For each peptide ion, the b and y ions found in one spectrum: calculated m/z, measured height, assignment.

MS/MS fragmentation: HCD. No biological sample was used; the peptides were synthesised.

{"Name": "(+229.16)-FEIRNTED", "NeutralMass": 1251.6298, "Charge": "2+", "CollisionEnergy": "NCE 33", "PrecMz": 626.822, "mz_array": [560.30,506.28,747.36,388.24,619.37], "intensity_array": [100,60,60,20,20], "ion": ["b7++","b2","y6","b4++","b3"]}

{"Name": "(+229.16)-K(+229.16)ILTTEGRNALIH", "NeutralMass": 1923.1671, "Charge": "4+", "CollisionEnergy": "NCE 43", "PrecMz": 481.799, "mz_array": [156.08,491.30,294.22,350.76,453.28,514.98,407.30,572.87,736.45,508.35,269.16,552.68,587.43,601.38,771.97], "intensity_array": [100,16,15,14,12,10,9,9,9,7,5,5,4,4,2], "ion": ["y1","b9+++","b1++","b2++","y4","b10+++","b3++","b6++","b9++","b5++","y2","b11+++","b1","b7++","b10++"]}

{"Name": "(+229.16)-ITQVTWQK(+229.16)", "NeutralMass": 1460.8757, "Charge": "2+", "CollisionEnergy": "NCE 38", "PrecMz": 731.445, "mz_array": [343.25,572.36,376.28,791.46,504.33,671.43,690.41,772.48,444.30,1119.64,890.53,958.56,1018.59,1086.61], "intensity_array": [100,87,81,70,62,58,55,53,47,41,30,13,13,13], "ion": ["b1","b3","y1","y4","y2","b4","y3","b5","b2","y7","y5","b6","y6","b7"]}

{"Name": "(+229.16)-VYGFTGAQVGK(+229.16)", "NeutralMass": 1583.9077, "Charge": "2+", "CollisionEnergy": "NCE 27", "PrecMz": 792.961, "mz_array": [329.24,1256.68,433.30,492.30,788.48,1093.62,889.53,696.39,797.44,376.28,532.37,660.42,1152.63,1053.56,549.32,854.46,925.50,628.85,731.46,1036.60,1209.65], "intensity_array": [100,73,67,47,47,38,37,36,36,31,29,27,27,25,23,18,18,13,13,11,11], "ion": ["b1","y10","y2","b2","y6","y9","y7","b4","b5","y1","y3","y4","b9","b8","b3","b6","b7","y10++","y5","y8","b10"]}

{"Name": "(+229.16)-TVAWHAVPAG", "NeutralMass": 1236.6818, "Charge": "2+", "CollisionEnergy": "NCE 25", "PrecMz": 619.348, "mz_array": [497.79,448.25,244.13,994.57,412.73,895.50,343.20,581.83,824.46,546.31,687.40,501.32], "intensity_array": [100,85,65,28,21,8,6,5,4,3,3,1], "ion": ["b7++","b6++","y3","b7","b5++","b6","y4","b9++","b5","b8++","b4","b3"]}

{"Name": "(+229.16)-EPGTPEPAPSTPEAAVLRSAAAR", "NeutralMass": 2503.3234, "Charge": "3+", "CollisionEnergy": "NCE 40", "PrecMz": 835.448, "mz_array": [359.21,832.96,1073.57,614.33,175.12,840.43,748.91,946.01,606.35,493.30,513.29,475.26,784.43,1008.52,985.59,1211.69,996.53,700.39,1496.82,388.23,317.19,456.27], "intensity_array": [100,95,55,52,43,42,38,38,21,16,16,15,15,14,13,13,11,10,9,8,6,5], "ion": ["b1","y17++","y22++","b4","y1","b6","y15++","y19++","y12++","y10++","b3","y5","y16++","b8","y10","y12","y20++","y14++","y15","y4","y3","b2"]}